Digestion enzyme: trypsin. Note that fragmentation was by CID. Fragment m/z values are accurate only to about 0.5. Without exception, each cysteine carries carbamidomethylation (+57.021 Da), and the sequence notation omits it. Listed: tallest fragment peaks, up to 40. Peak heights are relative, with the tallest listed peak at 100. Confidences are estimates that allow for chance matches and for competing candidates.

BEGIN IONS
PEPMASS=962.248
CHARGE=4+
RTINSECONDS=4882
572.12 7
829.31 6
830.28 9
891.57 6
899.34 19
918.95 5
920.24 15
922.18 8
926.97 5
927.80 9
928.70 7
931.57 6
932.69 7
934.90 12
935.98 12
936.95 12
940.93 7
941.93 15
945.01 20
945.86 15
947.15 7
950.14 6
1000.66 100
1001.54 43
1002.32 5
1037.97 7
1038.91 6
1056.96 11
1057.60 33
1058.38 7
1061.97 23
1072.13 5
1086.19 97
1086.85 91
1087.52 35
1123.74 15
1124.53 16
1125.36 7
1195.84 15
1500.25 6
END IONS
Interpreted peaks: 918.95 [y25+++]; 1500.25 [y27++ +PF]; 1000.66 [y27+++]; 1037.97 [y28+++ +I]; 1056.96 [y29+++ +G]; 1086.19 [y30+++ +S]; 1123.74 [y31+++ +I]; 572.12 [b5-H2O]; 829.31 [b8-H2O]; 830.28 [b8-NH3]; 1061.97 [y19-H2O++ or b29-H2O+++]
Likeliest peptide: CTNTISGIPFNSISLVNVYRPGVHCADVEVIATLK selected as M+1
Chance of being right: 0.40
Runners-up: CTNTISGIPFN[+0.9840]SISLVNVYRPGVHCADVEVIATLK (confidence 0.10); CTNTISGIPFNSISLVN[+0.9840]VYRPGVHCADVEVIATLK (confidence 0.05)
Measured neutral mass: 3844.963 Da (M+1 peak)